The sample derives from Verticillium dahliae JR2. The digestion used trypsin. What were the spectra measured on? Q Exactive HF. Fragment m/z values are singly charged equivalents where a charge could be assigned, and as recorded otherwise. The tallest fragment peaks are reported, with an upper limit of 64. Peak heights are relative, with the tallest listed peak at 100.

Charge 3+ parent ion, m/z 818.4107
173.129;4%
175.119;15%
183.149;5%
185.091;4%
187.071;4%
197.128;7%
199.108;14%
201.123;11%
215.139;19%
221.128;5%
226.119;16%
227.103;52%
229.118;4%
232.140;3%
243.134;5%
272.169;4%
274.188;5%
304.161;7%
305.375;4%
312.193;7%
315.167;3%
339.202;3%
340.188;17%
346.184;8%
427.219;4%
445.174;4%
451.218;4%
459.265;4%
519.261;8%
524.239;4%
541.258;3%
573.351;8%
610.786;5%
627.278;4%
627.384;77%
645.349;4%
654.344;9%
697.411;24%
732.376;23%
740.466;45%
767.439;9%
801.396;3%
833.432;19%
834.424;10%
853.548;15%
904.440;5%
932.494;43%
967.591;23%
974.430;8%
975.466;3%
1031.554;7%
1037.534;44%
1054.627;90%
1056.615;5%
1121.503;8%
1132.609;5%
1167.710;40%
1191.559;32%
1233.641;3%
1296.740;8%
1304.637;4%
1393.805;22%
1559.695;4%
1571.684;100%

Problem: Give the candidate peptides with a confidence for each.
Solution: AGPNTNGSQFFVTTVVTSWLNGR
Conf.: confident
Could also be: nothing close

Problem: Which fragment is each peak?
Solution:
m/z 175.119: y1
m/z 226.119: b3
m/z 232.140: y2
m/z 346.184: y3
m/z 459.265: y4
m/z 645.349: y5
m/z 732.376: y6
m/z 833.432: y7
m/z 932.494: y8
m/z 974.430: b10
m/z 1031.554: y9
m/z 1121.503: b11
m/z 1132.609: y10
m/z 1233.641: y11

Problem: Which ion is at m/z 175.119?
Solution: What appears at m/z 175.119 is y1, namely the last residue (R), charge 1+.

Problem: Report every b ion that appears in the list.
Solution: b3, b10 and b11.

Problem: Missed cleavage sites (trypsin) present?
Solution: The peptide contains none.